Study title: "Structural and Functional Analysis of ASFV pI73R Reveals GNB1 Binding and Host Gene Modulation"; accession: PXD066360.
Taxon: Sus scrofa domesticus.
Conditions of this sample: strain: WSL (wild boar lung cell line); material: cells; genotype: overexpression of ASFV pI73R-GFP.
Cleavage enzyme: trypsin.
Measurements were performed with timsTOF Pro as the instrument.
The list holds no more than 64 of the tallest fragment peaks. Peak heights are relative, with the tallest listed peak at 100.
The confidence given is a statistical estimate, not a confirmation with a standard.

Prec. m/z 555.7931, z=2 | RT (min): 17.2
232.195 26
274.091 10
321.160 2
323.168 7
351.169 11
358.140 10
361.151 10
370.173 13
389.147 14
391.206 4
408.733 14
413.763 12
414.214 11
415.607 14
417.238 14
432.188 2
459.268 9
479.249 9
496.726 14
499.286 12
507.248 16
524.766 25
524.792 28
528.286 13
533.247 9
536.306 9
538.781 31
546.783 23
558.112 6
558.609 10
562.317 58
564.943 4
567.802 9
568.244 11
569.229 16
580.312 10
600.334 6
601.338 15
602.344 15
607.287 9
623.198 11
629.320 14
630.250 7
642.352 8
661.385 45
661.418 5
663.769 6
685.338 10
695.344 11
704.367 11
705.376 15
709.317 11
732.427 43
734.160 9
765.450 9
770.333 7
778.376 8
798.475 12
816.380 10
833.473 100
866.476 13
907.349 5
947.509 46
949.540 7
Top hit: YNTAVSQLSK - 99%
Precursor mass error: -0.0 ppm
Share of listed intensity explained: 36%
Bonds covered: 5 of 9
Precursor neutral mass: 1109.572 Da
Fragment matches: 562.317 is y5, 661.385 is y6, 732.427 is y7, 833.473 is y8, 417.238 is y8(2+), 947.509 is y9, 361.151 is b3-H2O, 432.188 is b4-H2O, 351.169 is a3, 546.783 is prec-H2O(2+)